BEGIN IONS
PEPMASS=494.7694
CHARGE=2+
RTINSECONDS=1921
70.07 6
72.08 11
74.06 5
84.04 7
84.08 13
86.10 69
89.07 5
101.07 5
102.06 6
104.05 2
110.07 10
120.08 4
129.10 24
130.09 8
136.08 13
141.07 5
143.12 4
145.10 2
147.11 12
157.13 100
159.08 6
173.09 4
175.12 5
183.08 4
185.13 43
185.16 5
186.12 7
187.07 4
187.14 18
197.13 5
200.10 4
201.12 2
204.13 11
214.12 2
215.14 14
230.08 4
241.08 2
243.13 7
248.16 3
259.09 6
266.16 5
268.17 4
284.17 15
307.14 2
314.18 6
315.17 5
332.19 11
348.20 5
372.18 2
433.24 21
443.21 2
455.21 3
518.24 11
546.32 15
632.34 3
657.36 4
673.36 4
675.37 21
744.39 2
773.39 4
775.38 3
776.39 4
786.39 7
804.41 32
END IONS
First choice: ALEELTQGK
Est. probability: 0.99
Mods: none
Calculated mass: 987.5237 Da
Precursor mass error: +0.6 ppm
Intensity explained: 73%
Bond coverage: 7 of 8
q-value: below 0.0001
Precursor neutral mass: 987.524 Da
Order not shown by the fragments: A1-L2
Explained peaks: y1 at 147.11; y2 at 204.13; y3 at 332.19; y4 at 433.24; y5 at 546.32; y6 at 675.37; y7 at 804.41; b2 at 185.13; b3 at 314.18; b4 at 443.21; y1-18 at 129.10; y1-17 at 130.09; y2-18 at 186.12; y3-17 at 315.17; y7-18 at 786.39; a2 at 157.13; int. LT-28 at 187.14; int. LT-18 at 197.13; int. LT at 215.14; int. EE-18 at 241.08; int. LE at 243.13; int. EE at 259.09; imm(T) at 74.06; imm(E-18) at 84.04; imm(K-17) at 84.08; imm(L/I) at 86.10; imm(Q) at 101.07; imm(E) at 102.06

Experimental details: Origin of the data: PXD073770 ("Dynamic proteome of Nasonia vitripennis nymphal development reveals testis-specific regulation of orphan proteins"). Sample organism: Nasonia vitripennis. Digestion enzyme: trypsin. The instrument was Q Exactive HF.